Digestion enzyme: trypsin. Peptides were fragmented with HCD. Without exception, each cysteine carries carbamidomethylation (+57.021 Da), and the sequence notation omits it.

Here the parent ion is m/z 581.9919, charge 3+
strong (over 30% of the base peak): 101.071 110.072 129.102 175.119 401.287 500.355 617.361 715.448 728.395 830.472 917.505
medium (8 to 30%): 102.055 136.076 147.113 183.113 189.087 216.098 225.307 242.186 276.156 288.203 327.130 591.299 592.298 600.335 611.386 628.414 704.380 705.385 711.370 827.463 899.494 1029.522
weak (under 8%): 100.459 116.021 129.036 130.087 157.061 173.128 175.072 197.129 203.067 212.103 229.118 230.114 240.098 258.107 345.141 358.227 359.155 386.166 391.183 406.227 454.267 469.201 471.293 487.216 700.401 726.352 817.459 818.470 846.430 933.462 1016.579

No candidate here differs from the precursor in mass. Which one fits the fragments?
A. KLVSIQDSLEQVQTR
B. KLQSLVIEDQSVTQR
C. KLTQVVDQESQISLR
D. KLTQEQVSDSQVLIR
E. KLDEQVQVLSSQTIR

D
How many b and y ions match? 2 for A, 2 for B, 4 for C, 16 for D and 3 for E.

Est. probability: 0.99
Ions assigned:
* 101.071 = immonium Q
* 102.055 = immonium E
* 175.072 = internal SD-CO
* 175.119 = y1
* 203.067 = internal SD
* 212.103 = internal TQ-H2O
* 216.098 = internal SQ
* 230.114 = internal TQ
* 240.098 = internal QE-H2O
* 242.186 = b2
* 258.107 = internal QE
* 288.203 = y2
* 358.227 = y6++
* 359.155 = internal TQE
* 386.166 = internal QEQ
* 401.287 = y3
* 454.267 = b4-NH3
* 471.293 = b4
* 487.216 = internal TQEQ
* 500.355 = y4
* 600.335 = b5
* 611.386 = y5-NH3
* 628.414 = y5
* 700.401 = a6
* 711.370 = b6-NH3
* 715.448 = y6
* 728.395 = b6
* 827.463 = b7
* 830.472 = y7
* 899.494 = y8-H2O
* 917.505 = y8
* 1016.579 = y9
* 1029.522 = b9